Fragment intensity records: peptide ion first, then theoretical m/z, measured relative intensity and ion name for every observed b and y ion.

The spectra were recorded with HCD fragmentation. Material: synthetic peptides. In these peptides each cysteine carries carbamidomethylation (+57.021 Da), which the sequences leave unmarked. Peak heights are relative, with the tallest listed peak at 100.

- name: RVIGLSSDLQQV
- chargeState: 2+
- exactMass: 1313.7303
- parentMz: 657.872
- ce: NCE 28
#m/e	I [%]	Ion
118.086	2.00	y1
246.145	28.00	y2
256.177	5.00	b2
313.703	2.00	b6(2+)
369.261	13.00	b3
374.203	6.00	y3
414.732	13.00	b8(2+)
426.282	2.00	b4
471.274	12.00	b9(2+)
535.304	10.00	b10(2+)
539.366	35.01	b5
599.333	17.00	b11(2+)
626.398	12.00	b6
713.430	7.00	b7
776.378	2.00	y7
828.457	87.01	b8
941.541	66.02	b9
1069.600	100.00	b10
1197.659	4.00	b11

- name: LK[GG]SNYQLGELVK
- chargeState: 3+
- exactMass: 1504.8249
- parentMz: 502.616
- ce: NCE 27
#m/e	I [%]	Ion
147.113	15.00	y1
246.181	5.00	y2
356.229	6.00	b2
359.265	5.00	y3
360.687	13.00	b5(2+)
424.717	9.00	b6(2+)
481.259	6.00	b7(2+)
488.308	11.00	y4
545.329	100.00	y5
557.304	27.00	b4
658.413	96.00	y6
696.878	6.00	y11(2+)
720.367	29.00	b5
786.472	18.01	y7
848.426	24.00	b6

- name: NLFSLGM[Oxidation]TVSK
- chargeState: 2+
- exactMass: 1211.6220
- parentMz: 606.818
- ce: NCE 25
#m/e	I [%]	Ion
147.113	1.00	y1
228.134	46.00	b2
234.145	6.00	y2
333.213	1.00	y3
375.203	31.01	b3
376.205	3.00	y7(2+)
434.261	2.00	y4
462.235	5.00	b4
493.255	12.00	y9(2+)
549.797	3.00	y10(2+)
575.319	2.00	b5
581.296	3.00	y5
638.318	37.99	y6
751.402	18.99	y7
838.434	68.02	y8
985.502	100.00	y9

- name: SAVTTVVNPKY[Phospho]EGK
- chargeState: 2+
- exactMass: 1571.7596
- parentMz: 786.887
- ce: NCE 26
#m/e	I [%]	Ion
147.113	5.00	y1
159.076	11.00	b2
204.134	22.00	y2
258.145	22.00	b3
333.177	7.00	y3
359.193	18.99	b4
460.240	16.00	b5
507.736	2.00	y8(2+)
557.271	8.00	y9(2+)
559.309	24.00	b6
576.207	11.00	y4
607.794	28.00	y10(2+)
658.318	81.98	y11(2+)
704.302	4.00	y5
707.853	47.00	y12(2+)
743.371	3.00	y13(2+)
772.420	8.00	b8
801.354	75.00	y6
915.397	91.99	y7
1014.466	100.00	y8
1113.534	42.99	y9
1214.582	32.01	y10
1315.629	33.01	y11
1369.640	15.00	b12
1414.698	2.00	y12
1426.661	4.00	b13

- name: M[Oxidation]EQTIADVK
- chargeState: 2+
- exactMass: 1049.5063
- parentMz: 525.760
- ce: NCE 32
#m/e	I [%]	Ion
147.113	36.01	y1
246.181	100.00	y2
277.085	22.00	b2
361.208	16.00	y3
405.144	20.00	b3
432.245	39.99	y4
506.192	8.00	b4
545.329	23.00	y5
619.276	2.00	b5
646.377	48.00	y6
690.313	2.00	b6
774.436	31.01	y7
805.340	3.00	b7
903.478	14.00	y8

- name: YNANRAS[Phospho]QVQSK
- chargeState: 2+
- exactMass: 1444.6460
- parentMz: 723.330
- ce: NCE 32
#m/e	I [%]	Ion
147.113	33.01	y1
234.145	100.00	y2
278.114	18.99	b2
362.203	48.00	y3
461.272	24.00	y4
1084.457	25.00	b9
1212.516	24.00	b10

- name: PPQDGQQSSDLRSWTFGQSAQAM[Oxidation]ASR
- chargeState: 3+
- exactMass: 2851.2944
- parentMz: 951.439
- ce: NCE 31
#m/e	I [%]	Ion
175.119	29.42	y1
195.113	11.77	b2
323.171	23.54	b3
438.198	52.93	b4
551.261	11.77	y5
623.278	11.77	b6
655.310	11.77	b12(2+)
679.319	5.88	y6
751.337	11.77	b7
842.390	5.88	b15(2+)
906.944	100.00	y16(2+)
1008.464	11.77	b18(2+)
1022.468	17.65	y10
1040.428	88.23	b10
1051.490	17.65	y19(2+)
1051.980	23.54	b19(2+)
1115.519	11.77	y20(2+)
1169.537	5.88	y11
1179.548	11.77	y21(2+)
1208.059	23.54	y22(2+)
1265.572	17.65	y23(2+)
1329.602	11.77	y24(2+)
1378.128	17.65	y25(2+)

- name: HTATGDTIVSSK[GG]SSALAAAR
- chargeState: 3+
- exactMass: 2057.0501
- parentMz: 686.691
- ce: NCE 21
#m/e	I [%]	Ion
175.119	12.00	y1
239.114	34.01	b2
246.156	10.00	y2
317.193	30.00	y3
388.230	26.00	y4
399.193	18.99	b8(2+)
448.727	13.00	b9(2+)
494.780	16.00	y9(2+)
501.314	14.00	y5
538.296	37.99	y10(2+)
572.352	17.00	y6
581.812	74.02	y11(2+)
583.247	13.00	b6
631.347	36.01	y12(2+)
656.828	12.00	b12(2+)
659.383	47.00	y7
684.295	18.99	b7
746.416	83.98	y8
779.379	30.00	b15(2+)
797.379	62.01	b8
835.921	15.00	b16(2+)
871.439	25.00	b17(2+)
896.447	100.00	b9
906.958	15.00	b18(2+)
910.479	74.02	y18(2+)
942.477	14.00	b19(2+)
961.003	37.99	y19(2+)
983.479	29.00	b10
988.553	22.00	y9
1075.585	14.00	y10
1162.617	33.01	y11